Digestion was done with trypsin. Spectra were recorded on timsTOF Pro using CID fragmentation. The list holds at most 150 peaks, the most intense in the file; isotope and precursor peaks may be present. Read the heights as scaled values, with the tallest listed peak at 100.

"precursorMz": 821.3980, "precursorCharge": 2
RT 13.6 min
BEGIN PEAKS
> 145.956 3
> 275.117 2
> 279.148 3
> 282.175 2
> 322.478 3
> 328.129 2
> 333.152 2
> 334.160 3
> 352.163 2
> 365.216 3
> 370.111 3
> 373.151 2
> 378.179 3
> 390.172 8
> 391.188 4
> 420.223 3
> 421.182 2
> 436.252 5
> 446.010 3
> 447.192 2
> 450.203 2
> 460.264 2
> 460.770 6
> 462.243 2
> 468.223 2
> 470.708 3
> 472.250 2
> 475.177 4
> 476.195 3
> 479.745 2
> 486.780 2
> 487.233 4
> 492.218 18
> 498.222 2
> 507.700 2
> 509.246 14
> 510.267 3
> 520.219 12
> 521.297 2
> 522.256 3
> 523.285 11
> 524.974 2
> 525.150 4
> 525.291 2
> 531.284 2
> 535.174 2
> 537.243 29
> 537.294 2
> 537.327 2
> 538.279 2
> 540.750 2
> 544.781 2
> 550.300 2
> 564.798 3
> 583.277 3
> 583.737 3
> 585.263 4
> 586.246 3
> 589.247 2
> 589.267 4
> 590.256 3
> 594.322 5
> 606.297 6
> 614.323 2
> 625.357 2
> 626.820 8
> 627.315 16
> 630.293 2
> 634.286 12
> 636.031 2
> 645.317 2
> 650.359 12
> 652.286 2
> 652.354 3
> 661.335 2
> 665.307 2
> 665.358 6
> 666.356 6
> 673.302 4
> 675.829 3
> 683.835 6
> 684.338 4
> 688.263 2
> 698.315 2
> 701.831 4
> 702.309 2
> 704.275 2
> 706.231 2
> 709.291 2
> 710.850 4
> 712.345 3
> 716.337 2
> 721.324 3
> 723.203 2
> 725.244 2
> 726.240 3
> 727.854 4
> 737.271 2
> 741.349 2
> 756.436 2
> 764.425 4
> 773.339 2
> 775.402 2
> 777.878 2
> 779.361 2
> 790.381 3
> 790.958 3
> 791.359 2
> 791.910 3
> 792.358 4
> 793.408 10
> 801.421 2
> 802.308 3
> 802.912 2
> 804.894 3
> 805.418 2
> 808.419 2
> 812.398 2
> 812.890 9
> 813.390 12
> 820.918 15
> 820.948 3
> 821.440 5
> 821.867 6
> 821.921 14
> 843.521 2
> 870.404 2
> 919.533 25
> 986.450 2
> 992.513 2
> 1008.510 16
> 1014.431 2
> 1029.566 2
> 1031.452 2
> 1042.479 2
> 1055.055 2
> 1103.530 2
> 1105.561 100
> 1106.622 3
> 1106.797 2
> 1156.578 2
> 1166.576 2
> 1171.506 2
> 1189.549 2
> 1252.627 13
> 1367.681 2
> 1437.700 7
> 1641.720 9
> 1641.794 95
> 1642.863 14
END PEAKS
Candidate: GFANFPSQQAASAFAK [confident]
Modifications: none
Chemical formula: C75H108N20O22
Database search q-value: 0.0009
Neutral mass: 1640.781 Da
Termini: one end was not made by the enzyme
Stretches of unproven order: G1-F2, F14-K16
Interpreted peaks: internal FAN = 333.152, y_3 = 365.216, b_4-NH3 = 373.151, b_4 = 390.172, y_4 = 436.252, a_5 = 509.246, b_5-NH3 = 520.219, y_5 = 523.285, b_5 = 537.243, internal PSQQAA = 583.277, y_6 = 594.322, a_6 = 606.297, y_12^2 = 626.820, b_6 = 634.286, y_7 = 665.358, y_7+i = 666.356, y_13^2 = 683.835, y_13^2+i = 684.338, y_14-NH3^2 = 710.850, b_7 = 721.324, y_8-H2O = 775.402, y_8 = 793.408, precursor-H2O^2 = 812.398, precursor-NH3^2 = 812.890, precursor-NH3^2+i = 813.390, y_10 = 1008.510, b_10-NH3 = 1031.452, y_11 = 1105.561, y_12 = 1252.627, y_14 = 1437.700, precursor = 1641.794